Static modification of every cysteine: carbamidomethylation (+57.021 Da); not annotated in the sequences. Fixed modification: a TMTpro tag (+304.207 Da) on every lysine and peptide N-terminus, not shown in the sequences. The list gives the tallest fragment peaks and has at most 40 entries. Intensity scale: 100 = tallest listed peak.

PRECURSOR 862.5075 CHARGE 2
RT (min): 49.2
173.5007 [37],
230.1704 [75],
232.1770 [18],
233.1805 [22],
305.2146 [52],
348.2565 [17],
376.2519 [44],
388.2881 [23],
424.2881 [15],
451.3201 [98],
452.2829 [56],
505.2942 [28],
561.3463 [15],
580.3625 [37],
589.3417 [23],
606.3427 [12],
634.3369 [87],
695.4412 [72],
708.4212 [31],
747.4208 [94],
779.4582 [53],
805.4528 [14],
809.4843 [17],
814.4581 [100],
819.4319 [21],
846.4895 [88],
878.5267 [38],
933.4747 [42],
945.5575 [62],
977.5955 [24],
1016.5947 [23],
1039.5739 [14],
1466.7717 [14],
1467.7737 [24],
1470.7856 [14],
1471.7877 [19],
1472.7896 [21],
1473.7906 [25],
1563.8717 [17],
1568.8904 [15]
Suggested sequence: AEEIVVAQEK - 99%
Elemental formula: C64[13C]14H132N14[15N]4O24; Monoisotopic mass: 1723.0013 Da; Mass error: -0.5 ppm; Matched intensity: 52%; Backbone bonds with an ion: 9 of 9; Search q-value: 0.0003; Precursor neutral mass: 1723.000 Da; Residues the ladder does not order: none
Identified fragments: tag ion = 305.2146, a1 = 348.2565, b1 = 376.2519, y1 = 451.3201, b2 = 505.2942, y2 = 580.3625, a3 = 606.3427, b3 = 634.3369, y3 = 708.4212, b4 = 747.4208, y4 = 779.4582, b5 = 846.4895, y5 = 878.5267, b6 = 945.5575, y6 = 977.5955, b7 = 1016.5947

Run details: Taxon: Rattus norvegicus. Recorded for this sample: material: whole brain. Proteins were proteolysed with trypsin. Instrument: Orbitrap Fusion, HCD.